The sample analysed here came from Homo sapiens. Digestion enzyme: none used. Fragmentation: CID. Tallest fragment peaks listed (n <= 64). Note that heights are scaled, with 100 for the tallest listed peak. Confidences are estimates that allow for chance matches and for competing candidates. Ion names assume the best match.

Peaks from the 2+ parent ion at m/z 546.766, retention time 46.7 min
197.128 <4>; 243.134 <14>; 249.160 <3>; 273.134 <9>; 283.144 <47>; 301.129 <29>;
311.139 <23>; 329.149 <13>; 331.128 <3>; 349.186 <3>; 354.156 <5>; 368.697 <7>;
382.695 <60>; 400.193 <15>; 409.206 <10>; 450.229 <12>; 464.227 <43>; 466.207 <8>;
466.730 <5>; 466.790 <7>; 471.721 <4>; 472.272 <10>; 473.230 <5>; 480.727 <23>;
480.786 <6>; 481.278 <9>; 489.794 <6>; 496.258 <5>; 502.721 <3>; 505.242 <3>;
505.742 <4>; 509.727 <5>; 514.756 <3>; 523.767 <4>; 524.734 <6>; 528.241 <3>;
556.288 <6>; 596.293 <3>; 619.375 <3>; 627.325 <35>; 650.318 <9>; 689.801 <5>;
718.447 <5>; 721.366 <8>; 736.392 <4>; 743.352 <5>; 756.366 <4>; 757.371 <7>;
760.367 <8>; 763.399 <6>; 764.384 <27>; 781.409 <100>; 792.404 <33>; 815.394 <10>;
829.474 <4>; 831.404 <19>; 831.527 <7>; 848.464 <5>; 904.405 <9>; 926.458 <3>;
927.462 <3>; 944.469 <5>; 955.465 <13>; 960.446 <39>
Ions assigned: 329.149 = y_2; 466.207 = y_3; 721.366 = y_6; 792.404 = y_7; 955.465 = y_8; 301.129 = b_2; 556.288 = b_5; 627.325 = b_6; 764.384 = b_7; 382.695 = b_7++; 464.227 = b_8++; 354.156 = b_3-H2O; 273.134 = a_2; 736.392 = a_7
Hits:
1. HYAALAHYF, 99%
PTMs: none; Chemical formula: C54H69N13O12; Calculated monoisotopic mass: 1091.5189 Da; Bond coverage: 7 of 8; From protein: Rhophilin-2 (RHPN2, Q8IUC4); Residues: 351-359; Species: Homo sapiens; Neutral mass: 1091.517 Da
Likely also present: FYGKYTAEI (2+), giving 311.139 = b_2; 496.258 = b_4; 596.293 = y_5; 760.367 = b_6; 781.409 = y_7; 831.404 = b_7; 944.469 = y_8; 960.446 = b_8